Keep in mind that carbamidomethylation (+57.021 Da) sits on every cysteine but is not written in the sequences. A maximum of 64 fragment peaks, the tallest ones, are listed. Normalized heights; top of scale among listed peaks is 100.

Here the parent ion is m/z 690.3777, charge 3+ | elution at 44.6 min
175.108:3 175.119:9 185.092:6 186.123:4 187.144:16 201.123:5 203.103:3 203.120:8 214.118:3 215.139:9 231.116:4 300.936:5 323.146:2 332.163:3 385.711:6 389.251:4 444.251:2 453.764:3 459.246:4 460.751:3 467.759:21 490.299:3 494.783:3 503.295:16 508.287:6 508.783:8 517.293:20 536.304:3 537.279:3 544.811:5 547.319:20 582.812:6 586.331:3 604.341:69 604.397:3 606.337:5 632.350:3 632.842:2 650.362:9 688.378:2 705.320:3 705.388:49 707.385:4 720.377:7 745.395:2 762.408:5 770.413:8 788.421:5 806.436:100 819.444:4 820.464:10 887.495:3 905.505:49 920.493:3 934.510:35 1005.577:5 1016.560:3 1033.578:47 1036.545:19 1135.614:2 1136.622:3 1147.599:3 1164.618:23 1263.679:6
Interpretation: TLGQHLGINVMVTTGGTTLR - 99%
Monoisotopic mass: 2068.1099 Da
Precursor error: +0.7 ppm
Backbone bonds with an ion: 15 of 19
Precursor neutral mass: 2068.111 Da
Fragment assignments: 175.119: y1, 389.251: y3, 490.299: y4, 547.319: y5, 604.341: y6, 705.388: y7, 806.436: y8, 905.505: y9, 1036.545: y10, 1135.614: y11, 215.139: b2, 537.279: b5, 650.362: b6, 707.385: b7, 820.464: b8, 934.510: b9, 467.759: b9++, 1033.578: b10, 517.293: b10++, 1164.618: b11, 582.812: b11++, 1263.679: b12, 632.350: b12++, 186.123: y3-H2O++, 586.331: y6-H2O, 788.421: y8-H2O, 887.495: y9-H2O, 444.251: y9-H2O++, 459.246: b9-NH3++, 1016.560: b10-NH3, 508.287: b10-H2O++, 508.783: b10-NH3++, 1147.599: b11-NH3, 187.144: a2, 1005.577: a10, 1136.622: a11, 175.108: TT-CO internal, 185.092: TT-H2O internal, 201.123: VT internal, 203.103: TT internal, 203.120: VM-CO internal, 214.118: NV internal, 231.116: VM internal, 323.146: GQH internal, 332.163: MVT internal

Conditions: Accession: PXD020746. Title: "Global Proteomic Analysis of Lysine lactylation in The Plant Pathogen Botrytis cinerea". Proteome-wide survey of lysine lactylation in the necrotrophic plant pathogen Botrytis cinerea. Mycelial proteins from a pooled set of cultures were digested, lactylated peptides were enriched with a pan anti-lactyllysine antibody and identified by LC-MS/MS; there is no comparison between conditions. The sample: organism: Botrytis cinerea; strain: B05.10; material: mycelium; genotype: wild type; medium: YEPD; extract: anti-lactyllysine enriched tryptic peptides. The proteins were cleaved with trypsin. Spectra were recorded on Q Exactive HF using HCD fragmentation.